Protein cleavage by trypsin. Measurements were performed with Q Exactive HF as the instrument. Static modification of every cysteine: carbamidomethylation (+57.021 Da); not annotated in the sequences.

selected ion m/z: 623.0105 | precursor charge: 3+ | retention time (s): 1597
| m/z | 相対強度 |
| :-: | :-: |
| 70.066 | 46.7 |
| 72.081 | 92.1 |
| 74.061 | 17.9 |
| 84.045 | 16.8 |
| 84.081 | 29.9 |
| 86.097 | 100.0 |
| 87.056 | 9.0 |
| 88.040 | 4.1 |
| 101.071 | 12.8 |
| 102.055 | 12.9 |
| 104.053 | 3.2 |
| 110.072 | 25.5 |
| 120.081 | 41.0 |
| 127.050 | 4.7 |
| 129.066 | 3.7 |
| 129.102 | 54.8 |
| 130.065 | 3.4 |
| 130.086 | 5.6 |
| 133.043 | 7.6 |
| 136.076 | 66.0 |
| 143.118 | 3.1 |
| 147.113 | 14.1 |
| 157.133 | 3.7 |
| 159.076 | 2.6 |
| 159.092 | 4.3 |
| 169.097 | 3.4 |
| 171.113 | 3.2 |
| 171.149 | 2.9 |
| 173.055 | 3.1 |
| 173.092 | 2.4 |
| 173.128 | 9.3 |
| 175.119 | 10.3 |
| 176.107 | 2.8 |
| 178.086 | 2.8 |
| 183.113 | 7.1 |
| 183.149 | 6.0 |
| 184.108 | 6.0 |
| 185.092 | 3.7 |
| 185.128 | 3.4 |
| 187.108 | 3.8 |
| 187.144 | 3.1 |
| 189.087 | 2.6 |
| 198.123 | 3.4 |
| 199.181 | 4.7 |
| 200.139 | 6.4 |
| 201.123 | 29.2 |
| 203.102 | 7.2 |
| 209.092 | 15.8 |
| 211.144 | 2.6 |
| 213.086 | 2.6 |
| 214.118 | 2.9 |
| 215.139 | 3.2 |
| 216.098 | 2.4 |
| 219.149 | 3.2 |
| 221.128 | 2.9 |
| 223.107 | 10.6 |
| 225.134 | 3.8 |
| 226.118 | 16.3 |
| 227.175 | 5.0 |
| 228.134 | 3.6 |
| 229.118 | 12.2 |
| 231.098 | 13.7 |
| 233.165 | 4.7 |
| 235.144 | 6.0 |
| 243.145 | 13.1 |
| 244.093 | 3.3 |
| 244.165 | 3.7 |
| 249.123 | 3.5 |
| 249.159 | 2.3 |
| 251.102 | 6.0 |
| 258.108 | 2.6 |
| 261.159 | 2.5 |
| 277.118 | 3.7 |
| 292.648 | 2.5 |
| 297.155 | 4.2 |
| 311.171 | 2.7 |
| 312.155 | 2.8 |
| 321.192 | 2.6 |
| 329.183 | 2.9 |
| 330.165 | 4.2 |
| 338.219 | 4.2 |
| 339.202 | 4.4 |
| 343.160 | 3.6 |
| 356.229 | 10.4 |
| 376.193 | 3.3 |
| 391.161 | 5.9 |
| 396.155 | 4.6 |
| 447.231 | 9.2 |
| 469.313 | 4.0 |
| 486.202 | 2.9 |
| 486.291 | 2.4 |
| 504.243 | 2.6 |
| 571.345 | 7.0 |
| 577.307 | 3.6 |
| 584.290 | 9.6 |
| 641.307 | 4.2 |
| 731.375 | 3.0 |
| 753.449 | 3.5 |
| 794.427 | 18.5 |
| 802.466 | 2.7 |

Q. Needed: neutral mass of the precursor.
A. It comes to 1866.010 Da, via (m/z − 1.00728) × 3.

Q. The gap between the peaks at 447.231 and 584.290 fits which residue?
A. Gap 137.059: histidine (H), residue mass 137.059.

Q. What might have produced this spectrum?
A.
* NKILFENLTPLHANSR	99%

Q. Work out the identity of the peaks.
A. immonium L/I 86.097, immonium P 70.066, immonium F 120.081, immonium K-NH3 84.081, immonium H 110.072, y7 794.427, immonium T 74.061, immonium E-H2O 84.045, b2-NH3 226.118, b2 243.145, immonium E 102.055, b3 356.229, y1 175.119, y5 584.290, y4 447.231, a1 87.056, FEN internal 391.161, b3-NH3 339.202, b3-H2O 338.219, b4 469.313, b2-H2O 225.134, y3 376.193, NLT internal 329.183, NLT-H2O internal 311.171, LFEN internal 504.243, y5^2+ 292.648

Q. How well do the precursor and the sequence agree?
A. Compared with the calculated m/z (623.0110), the error amounts to -0.8 ppm.

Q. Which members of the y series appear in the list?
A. y1, y3, y4, y5 and y7.

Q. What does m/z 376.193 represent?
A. For m/z 376.193, the assignment is y3: the last 3 residues (NSR), charge 1+.